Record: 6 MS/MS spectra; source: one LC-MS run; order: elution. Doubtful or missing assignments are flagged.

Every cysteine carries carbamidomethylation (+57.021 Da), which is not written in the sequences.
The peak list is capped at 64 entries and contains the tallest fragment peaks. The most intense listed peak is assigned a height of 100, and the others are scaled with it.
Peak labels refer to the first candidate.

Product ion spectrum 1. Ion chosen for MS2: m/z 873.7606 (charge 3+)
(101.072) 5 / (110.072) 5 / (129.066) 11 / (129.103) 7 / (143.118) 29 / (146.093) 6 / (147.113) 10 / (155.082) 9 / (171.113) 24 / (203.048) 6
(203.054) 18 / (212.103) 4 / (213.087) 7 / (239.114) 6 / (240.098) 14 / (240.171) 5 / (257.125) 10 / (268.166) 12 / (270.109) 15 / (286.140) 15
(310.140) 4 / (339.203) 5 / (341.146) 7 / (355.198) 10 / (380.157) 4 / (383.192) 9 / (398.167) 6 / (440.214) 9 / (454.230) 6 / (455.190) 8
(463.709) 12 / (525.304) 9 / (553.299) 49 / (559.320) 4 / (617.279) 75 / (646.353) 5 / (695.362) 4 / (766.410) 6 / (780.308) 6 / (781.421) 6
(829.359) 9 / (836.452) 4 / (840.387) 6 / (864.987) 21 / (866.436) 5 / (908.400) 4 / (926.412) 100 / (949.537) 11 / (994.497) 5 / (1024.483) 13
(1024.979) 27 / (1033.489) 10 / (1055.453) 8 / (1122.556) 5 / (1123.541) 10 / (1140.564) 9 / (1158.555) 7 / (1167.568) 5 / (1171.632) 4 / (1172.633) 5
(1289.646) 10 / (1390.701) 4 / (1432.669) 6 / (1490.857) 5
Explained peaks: 926.412 [y8], 617.279 [y5], 270.109 [internal DPG], 286.140 [internal AVD], 463.709 [y8^2], 268.166 [internal PGL], 147.113 [y1], 355.198 [internal GLPS], 383.192 [internal AVDP], 829.359 [y7], 1055.453 [y9], 129.103 [y1-18], 1122.556 [b11], 101.072 [immonium Q], 310.140 [internal PPD], 908.400 [y8-18]
Candidate sequences:
1. CPSKAVDPGLPSVKQEPPDPEEDK (0.90)
Precursor error: +2.5 ppm | Bonds covered: 6 of 23 | Taxon: Homo sapiens | Measured neutral mass: 2618.260 Da

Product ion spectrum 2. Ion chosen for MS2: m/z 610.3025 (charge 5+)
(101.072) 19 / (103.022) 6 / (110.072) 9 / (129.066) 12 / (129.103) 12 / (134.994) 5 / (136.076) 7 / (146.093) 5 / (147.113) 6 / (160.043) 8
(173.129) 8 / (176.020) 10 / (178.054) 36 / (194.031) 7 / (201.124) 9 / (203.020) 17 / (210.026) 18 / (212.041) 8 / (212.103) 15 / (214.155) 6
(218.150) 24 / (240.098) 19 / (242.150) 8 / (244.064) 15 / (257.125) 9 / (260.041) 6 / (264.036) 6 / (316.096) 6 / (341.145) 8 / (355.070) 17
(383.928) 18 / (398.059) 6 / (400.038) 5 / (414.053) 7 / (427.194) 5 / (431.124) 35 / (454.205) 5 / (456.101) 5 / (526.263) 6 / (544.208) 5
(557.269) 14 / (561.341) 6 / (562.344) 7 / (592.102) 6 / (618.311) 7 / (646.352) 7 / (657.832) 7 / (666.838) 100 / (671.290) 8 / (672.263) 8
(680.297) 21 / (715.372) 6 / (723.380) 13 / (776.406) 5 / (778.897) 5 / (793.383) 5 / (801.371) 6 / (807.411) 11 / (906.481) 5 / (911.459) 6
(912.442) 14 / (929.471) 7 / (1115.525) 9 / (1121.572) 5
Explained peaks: 666.838 [y12^2], 218.150 [y2], 101.072 [immonium Q], 557.269 [y5], 723.380 [y13^2], 129.103 [y1-18], 807.411 [y7], 201.124 [y2-17], 110.072 [immonium H], 657.832 [y12-18^2], 618.311 [y11^2], 147.113 [y1], 526.263 [internal PNTNV], 778.897 [y14-17^2], 427.194 [internal PNTN], 793.383 [b20^3], 1121.572 [y10], 906.481 [y8]
Candidate sequences:
1. [Acetyl]-M[Oxidation]VKIKSEPCDDLQIPNTNVHLSHDAK (0.90)
Precursor error: -3.0 ppm | Bonds covered: 10 of 25 | Taxon: Homo sapiens | Measured neutral mass: 3046.476 Da

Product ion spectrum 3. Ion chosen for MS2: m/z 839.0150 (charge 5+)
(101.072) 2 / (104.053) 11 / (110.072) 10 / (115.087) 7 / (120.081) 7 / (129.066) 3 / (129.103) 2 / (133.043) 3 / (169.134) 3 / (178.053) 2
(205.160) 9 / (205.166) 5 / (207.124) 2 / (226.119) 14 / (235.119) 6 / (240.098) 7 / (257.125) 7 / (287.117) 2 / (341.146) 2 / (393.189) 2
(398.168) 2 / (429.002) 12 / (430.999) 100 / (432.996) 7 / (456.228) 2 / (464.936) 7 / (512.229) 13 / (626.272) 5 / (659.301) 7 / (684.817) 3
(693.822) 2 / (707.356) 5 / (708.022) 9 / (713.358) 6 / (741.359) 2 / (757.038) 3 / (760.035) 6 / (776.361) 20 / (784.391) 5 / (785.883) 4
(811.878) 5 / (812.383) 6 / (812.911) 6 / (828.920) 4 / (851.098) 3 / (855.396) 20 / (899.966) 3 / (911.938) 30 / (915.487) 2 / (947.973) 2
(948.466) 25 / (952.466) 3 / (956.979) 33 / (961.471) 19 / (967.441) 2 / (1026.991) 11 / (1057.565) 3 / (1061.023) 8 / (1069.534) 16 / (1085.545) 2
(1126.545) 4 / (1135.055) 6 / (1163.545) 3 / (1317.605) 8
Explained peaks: 911.938 [y18^2], 855.396 [y17^2], 776.361 [y15^2], 961.471 [y19^2], 226.119 [internal PAG], 512.229 [y5], 104.053 [immonium M], 1026.991 [y20^2], 110.072 [immonium H], 1317.605 [y13], 659.301 [y13^2], 760.035 [y22^3], 812.383 [y16^2 13C], 811.878 [y16^2], 626.272 [y6], 952.466 [y19-18^2], 133.043 [immonium C(cam)], 101.072 [immonium Q], 456.228 [b4-17], 398.168 [internal GDPQ], 341.146 [internal DPQ], 393.189 [internal SAPH], 287.117 [y2]
Candidate sequences:
1. ACLKRREEEKVSGVVGDPQMVLSAPHPGLSEAHNPAGHM (0.90)
Precursor error: -4.4 ppm | Bonds covered: 11 of 38 | Taxon: Homo sapiens | Measured neutral mass: 4190.039 Da

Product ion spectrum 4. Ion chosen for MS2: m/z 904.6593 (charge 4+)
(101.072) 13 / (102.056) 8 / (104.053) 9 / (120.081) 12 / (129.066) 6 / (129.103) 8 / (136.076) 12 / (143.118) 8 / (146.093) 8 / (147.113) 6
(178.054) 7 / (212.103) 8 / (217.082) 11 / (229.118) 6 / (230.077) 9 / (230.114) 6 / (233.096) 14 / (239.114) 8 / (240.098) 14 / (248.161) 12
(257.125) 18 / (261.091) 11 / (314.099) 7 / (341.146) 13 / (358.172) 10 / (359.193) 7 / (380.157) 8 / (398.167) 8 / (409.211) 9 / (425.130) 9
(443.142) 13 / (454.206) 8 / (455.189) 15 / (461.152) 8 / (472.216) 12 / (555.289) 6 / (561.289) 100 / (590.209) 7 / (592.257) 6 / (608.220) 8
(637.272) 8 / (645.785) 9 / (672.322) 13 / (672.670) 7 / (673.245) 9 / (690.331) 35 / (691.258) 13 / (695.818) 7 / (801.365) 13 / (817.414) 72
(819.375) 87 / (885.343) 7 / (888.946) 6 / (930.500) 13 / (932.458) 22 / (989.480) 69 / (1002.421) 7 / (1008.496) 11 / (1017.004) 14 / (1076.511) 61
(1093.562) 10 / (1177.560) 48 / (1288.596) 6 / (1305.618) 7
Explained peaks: 561.289 [y5], 819.375 [y7], 989.480 [y9], 1076.511 [y10], 1177.560 [y11], 690.331 [y6], 932.458 [y8], 233.096 [internal EM-28], 801.365 [y7-18], 101.072 [immonium Q], 672.322 [y6-18], 248.161 [y2], 120.081 [immonium F], 261.091 [internal EM], 217.082 [internal SE], 104.053 [immonium M], 230.077 [internal DN], 102.056 [a1], 212.103 [internal QT-18], 129.103 [y1-18], 461.152 [internal EDSE], 359.193 [y3-18], 1305.618 [y12], 147.113 [y1], 1288.596 [y12-17], 230.114 [internal QT], 229.118 [internal VE]
Candidate sequences:
1. ETLKEDSEFTKVEMDN[Deamidated]LDNAQTSGIEEPSETK (0.40)
2. ETLKEDSEFTKVEMDNLDN[Deamidated]AQTSGIEEPSETK (0.30)
3. ETLKEDSEFTKVEMDNLDNAQTSGIEEPSETK as its M+1 isotope (0.15)
Taxon: Homo sapiens | Measured neutral mass: 3614.608 Da

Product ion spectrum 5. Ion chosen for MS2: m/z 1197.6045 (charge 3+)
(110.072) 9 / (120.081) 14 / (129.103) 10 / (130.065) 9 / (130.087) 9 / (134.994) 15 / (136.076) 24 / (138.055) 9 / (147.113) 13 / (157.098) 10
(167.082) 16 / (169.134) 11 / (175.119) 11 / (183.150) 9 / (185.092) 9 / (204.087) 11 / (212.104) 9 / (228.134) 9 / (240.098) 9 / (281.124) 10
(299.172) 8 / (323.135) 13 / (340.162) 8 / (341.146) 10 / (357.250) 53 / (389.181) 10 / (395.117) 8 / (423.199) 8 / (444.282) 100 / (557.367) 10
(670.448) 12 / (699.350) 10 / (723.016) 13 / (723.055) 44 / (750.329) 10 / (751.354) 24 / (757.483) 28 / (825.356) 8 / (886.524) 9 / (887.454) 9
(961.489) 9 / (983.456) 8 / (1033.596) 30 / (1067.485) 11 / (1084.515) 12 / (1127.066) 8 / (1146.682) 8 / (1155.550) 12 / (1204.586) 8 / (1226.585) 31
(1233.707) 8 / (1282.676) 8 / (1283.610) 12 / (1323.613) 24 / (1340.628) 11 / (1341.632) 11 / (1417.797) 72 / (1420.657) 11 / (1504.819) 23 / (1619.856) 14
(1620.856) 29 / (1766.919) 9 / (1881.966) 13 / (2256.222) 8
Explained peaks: 444.282 [y4], 1417.797 [y13], 357.250 [y3], 1033.596 [y9], 757.483 [y7], 1504.819 [y14], 167.082 [internal PS-18], 120.081 [immonium F], 1619.856 [y15], 147.113 [y1], 670.448 [y6], 157.098 [internal PS-28], 557.367 [y5], 129.103 [y1-18], 1766.919 [y16], 228.134 [internal LN], 185.092 [internal PS], 886.524 [y8], 212.104 [internal GGP], 130.087 [y1-17], 1146.682 [y10], 299.172 [internal ALN], 1233.707 [y11]
Candidate sequences:
1. APCKQMKLEAAGGPSALNFDSPSSLFESLISPIK (0.90)
Precursor error: -6.8 ppm | Bonds covered: 14 of 33 | Taxon: Homo sapiens | Measured neutral mass: 3589.792 Da

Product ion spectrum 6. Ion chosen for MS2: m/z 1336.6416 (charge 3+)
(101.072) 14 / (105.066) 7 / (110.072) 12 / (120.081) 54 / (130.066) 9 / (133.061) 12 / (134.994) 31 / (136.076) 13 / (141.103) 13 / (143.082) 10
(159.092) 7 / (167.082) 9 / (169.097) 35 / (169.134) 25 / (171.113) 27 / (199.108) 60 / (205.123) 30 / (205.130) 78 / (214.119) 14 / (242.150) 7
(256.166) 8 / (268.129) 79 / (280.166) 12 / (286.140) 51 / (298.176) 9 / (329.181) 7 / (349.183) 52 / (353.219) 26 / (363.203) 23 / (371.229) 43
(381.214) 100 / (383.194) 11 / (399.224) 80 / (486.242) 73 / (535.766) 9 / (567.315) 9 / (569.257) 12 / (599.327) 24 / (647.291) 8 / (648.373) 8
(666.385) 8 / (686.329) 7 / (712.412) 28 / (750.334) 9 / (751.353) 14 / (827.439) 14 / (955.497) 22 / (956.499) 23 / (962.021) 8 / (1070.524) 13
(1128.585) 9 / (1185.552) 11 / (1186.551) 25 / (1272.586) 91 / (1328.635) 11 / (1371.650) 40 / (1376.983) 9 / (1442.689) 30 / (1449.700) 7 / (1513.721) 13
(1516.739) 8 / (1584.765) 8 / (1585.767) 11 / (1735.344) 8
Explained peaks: 1272.586 [y11], 486.242 [y4], 120.081 [immonium F], 349.183 [y3], 1371.650 [y12], 1442.689 [y13], 712.412 [y6], 599.327 [y5], 956.499 [y8 13C], 955.497 [y8], 101.072 [immonium Q], 827.439 [y7], 214.119 [internal AAA], 1070.524 [y9], 1513.721 [y14], 136.076 [immonium Y], 110.072 [immonium H], 1585.767 [y15 13C], 1185.552 [y10], 535.766 [y9^2], 1584.765 [y15], 256.166 [internal LAA], 686.329 [y12^2], 329.181 [internal AAVS], 242.150 [internal AAV]
Candidate sequences:
1. LDFFPFLSGDN[Deamidated]QHYNTSLLAAAAAAVSDDQDLLHSSR (0.30)
2. LDFFPFLSGDNQ[Deamidated]HYNTSLLAAAAAAVSDDQDLLHSSR (0.25)
3. LDFFPFLSGDNQHYN[Deamidated]TSLLAAAAAAVSDDQDLLHSSR (0.25)
4. LDFFPFLSGDNQHYNTSLLAAAAAAVSDDQDLLHSSR as its M+1 isotope (0.05)
Taxon: Homo sapiens | Measured neutral mass: 4006.903 Da

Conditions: Organism(s): Homo sapiens. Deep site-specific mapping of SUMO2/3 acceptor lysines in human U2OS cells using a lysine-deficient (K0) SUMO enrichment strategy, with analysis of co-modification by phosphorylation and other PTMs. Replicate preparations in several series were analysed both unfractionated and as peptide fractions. Recorded for this sample: strain: U2OS; material: cells; method: Q Exactive HF. Fragmentation technique: HCD.